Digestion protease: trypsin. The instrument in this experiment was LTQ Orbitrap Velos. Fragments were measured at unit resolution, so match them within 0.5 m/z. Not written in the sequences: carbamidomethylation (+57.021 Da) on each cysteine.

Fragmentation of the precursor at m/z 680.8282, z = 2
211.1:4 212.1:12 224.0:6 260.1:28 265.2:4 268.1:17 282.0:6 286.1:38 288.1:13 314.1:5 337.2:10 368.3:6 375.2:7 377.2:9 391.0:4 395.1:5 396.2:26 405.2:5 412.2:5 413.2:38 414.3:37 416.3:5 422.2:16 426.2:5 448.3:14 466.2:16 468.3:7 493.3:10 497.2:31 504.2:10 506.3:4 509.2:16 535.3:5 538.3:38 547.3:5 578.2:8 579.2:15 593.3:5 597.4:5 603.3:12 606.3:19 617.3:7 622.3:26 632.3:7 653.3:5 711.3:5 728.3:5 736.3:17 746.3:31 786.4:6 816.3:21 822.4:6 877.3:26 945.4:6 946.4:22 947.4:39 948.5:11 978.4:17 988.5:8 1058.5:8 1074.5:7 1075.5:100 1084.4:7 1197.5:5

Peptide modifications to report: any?
Modifications to report: none.

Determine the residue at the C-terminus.
Lysine, i.e. K.

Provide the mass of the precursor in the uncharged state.
Computed: 1359.642 Da. Method: (m/z − 1.00728) × 2.

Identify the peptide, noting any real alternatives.
1. EGVPTMNQEDLK (prob. 0.99)

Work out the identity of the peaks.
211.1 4 n/a
212.1 12 n/a
224.0 6 n/a
260.1 28 y2
265.2 4 n/a
268.1 17 b3-H2O
282.0 6 n/a
286.1 38 b3
288.1 13 n/a
314.1 5 n/a
337.2 10 n/a
368.3 6 n/a
375.2 7 y3
377.2 9 n/a
391.0 4 n/a
395.1 5 n/a
396.2 26 n/a
405.2 5 n/a
412.2 5 n/a
413.2 38 n/a
414.3 37 n/a
416.3 5 n/a
422.2 16 n/a
426.2 5 n/a
448.3 14 n/a
466.2 16 b5-H2O
468.3 7 n/a
493.3 10 n/a
497.2 31 n/a
504.2 10 y4
506.3 4 n/a
509.2 16 n/a
535.3 5 n/a
538.3 38 y9++
547.3 5 n/a
578.2 8 n/a
579.2 15 n/a
593.3 5 n/a
597.4 5 n/a
603.3 12 n/a
606.3 19 n/a
617.3 7 n/a
622.3 26 n/a
632.3 7 y5
653.3 5 n/a
711.3 5 b7-H2O
728.3 5 y6-H2O
736.3 17 n/a
746.3 31 y6
786.4 6 n/a
816.3 21 n/a
822.4 6 n/a
877.3 26 y7
945.4 6 n/a
946.4 22 n/a
947.4 39 n/a
948.5 11 n/a
978.4 17 y8
988.5 8 n/a
1058.5 8 n/a
1074.5 7 n/a
1075.5 100 y9
1084.4 7 b10-NH3
1197.5 5 b11-NH3